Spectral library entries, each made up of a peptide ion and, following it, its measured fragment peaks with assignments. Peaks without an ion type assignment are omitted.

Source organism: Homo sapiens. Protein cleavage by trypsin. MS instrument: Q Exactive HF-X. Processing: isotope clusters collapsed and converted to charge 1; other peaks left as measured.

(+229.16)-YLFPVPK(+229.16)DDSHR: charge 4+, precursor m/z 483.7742
110.07	45	imm H
120.08	55	imm F
136.08	28	imm Y
158.09	7	y1-NH3
175.12	25	y1
230.17	54	tag ion
365.24	9	a1
393.23	42	b1
399.21	25	y3
478.32	9	a2
506.32	77	b2
514.24	10	y4
570.35	8	int(PK(+229.16)D)
625.39	12	a3
653.39	89	b3
685.37	17	int(PK(+229.16)DD)
986.52	5	y6
1065.56	9	y7-H2O
1083.58	100	y7
1279.70	6	y9
ID confidence: 99%

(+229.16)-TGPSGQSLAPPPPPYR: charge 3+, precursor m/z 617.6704
101.07	8	imm Q
136.08	15	imm Y
158.09	6	y1-NH3
167.12	7	int(PP-CO)
173.13	5	int(SL-CO)
175.12	30	y1
186.09	6	int(GQ)
195.11	15	int(PP)
201.12	4	int(SL)
230.17	87	tag ion
331.22	8	b1
363.70	11	y6^2
388.24	19	b2
412.23	5	y7^2
418.21	5	y3-NH3
435.24	6	y3
515.26	11	y4-NH3
532.29	37	y4
554.32	13	b4-H2O
572.33	28	b4
611.34	16	b5-H2O
612.32	13	y5-NH3
629.34	100	b5
726.40	39	y6
739.40	7	b6-H2O
757.41	24	b6
816.44	10	a7
823.45	29	y7
826.43	64	b7-H2O
844.44	48	b7
929.53	9	a8
957.53	5	b8
1028.56	5	b9
ID confidence: 99%

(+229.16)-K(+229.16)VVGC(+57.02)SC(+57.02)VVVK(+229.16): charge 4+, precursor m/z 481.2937
133.04	24	imm C(cam)
230.17	46	tag ion
376.28	73	y1
475.35	86	y2
574.41	45	y3
587.43	9	b1
658.50	12	a2
673.48	6	y4
686.50	27	b2
757.57	7	a3
785.57	32	b3
842.59	46	b4
974.62	44	a5
1002.62	63	b5
1061.66	22	a6
1071.64	23	b6-H2O
1089.65	41	b6
1221.69	100	a7
1249.68	45	b7
1348.75	4	b8
ID confidence: 99%

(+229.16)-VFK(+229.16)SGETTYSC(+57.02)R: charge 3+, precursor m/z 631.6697
112.09	6	imm R-NH3
133.04	8	imm C(cam)
136.08	15	imm Y
158.09	9	y1-NH3
175.12	33	y1
230.17	100	tag ion
301.24	19	a1
318.12	11	y2-NH3
329.24	21	b1
405.16	6	y3-NH3
585.25	5	y4
805.57	5	a3
1060.44	15	y9
1078.67	7	a6
1106.66	22	b6
1179.72	6	a7
1207.71	19	b7
1290.75	15	b8-H2O
1443.83	7	a9
1471.82	9	b9
ID confidence: 99%